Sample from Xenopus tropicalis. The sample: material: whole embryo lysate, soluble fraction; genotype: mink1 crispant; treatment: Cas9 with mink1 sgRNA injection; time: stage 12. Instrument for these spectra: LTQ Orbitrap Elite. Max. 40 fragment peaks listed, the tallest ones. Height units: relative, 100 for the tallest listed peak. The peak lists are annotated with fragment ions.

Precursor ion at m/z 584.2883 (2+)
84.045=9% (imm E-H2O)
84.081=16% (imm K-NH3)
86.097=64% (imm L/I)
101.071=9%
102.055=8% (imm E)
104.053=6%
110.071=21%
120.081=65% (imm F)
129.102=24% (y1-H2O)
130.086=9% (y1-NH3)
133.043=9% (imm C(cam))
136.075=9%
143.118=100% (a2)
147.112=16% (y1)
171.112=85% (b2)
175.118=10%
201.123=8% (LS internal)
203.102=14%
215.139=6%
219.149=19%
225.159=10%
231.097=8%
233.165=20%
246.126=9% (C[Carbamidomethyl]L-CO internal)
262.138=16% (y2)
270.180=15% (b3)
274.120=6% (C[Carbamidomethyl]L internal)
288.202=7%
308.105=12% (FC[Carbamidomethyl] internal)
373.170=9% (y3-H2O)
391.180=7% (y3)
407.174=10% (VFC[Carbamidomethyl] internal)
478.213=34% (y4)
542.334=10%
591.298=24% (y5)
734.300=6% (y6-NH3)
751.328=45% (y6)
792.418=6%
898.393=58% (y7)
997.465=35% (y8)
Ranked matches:
1. AVVFC[Carbamidomethyl]LSEDK 99%
PTMs: carbamidomethylation on C5 | Error: -1.8 ppm | Bonds covered: 8 of 9 | Protein match: Cofilin-1 (cfl1, Q6NX11) | Location: 35-44 | Taxon: Xenopus tropicalis | Stretches of unproven order: A1-V2